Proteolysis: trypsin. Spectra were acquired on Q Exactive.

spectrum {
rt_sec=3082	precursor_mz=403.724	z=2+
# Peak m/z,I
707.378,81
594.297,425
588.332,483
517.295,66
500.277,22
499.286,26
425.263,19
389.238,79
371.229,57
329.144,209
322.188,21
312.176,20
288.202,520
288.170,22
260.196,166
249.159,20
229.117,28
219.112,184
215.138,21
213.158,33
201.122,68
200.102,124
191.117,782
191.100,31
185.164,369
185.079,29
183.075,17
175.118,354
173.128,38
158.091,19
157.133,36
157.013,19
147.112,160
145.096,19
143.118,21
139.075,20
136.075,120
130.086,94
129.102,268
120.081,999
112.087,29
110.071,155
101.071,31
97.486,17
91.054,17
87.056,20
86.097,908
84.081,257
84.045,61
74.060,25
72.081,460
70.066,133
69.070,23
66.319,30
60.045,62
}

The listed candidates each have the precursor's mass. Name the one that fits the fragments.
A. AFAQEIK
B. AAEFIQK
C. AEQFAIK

A

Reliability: 99%
Marked peaks: 147.112 = y1 | 260.196 = y2 | 389.238 = y3 | 517.295 = y4 | 588.332 = y5 | 219.112 = b2 | 129.102 = y1-H2O | 130.086 = y1-NH3 | 371.229 = y3-H2O | 499.286 = y4-H2O | 191.117 = a2 | 200.102 = internal-AQ | 329.144 = internal-AQE | 84.045 = imm E-H2O | 84.081 = imm K-NH3 | 86.097 = imm L/I | 101.071 = imm Q | 120.081 = imm F